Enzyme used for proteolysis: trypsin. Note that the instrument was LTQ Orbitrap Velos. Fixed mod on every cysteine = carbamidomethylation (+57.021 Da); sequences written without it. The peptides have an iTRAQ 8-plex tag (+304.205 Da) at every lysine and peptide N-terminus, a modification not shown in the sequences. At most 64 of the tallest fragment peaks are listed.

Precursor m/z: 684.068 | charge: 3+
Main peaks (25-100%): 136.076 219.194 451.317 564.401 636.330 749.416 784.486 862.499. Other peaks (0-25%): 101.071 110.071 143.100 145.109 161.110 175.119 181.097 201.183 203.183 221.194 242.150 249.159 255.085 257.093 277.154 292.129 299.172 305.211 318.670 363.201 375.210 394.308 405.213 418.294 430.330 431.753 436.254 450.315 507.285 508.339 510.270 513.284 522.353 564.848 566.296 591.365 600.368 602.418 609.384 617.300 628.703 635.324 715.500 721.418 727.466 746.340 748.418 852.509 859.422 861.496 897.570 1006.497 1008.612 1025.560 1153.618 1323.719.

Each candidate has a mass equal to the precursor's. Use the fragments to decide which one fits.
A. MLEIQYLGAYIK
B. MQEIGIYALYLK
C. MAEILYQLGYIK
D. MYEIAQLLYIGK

Best fit: C
Series b and y, matched ions: 5 for A, 5 for B, 13 for C and 6 for D.

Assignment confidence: 0.99
Interpreted peaks: imm Q 101.071; imm Y 136.076; QL internal 242.150; LY-CO internal 249.159; LY internal 277.154; YQ internal 292.129; QLG internal 299.172; whole tag 305.211; LYQ internal 405.213; b(1) 436.254; y(1) 451.317; b(2) 507.285; y(2) 564.401; b(3) 636.330; a(4) 721.418; y(3) 727.466; b(4) 749.416; y(4) 784.486; b(5) 862.499; y(5) 897.570; y(6)-NH3 1008.612; b(6) 1025.560; b(7) 1153.618; b(9) 1323.719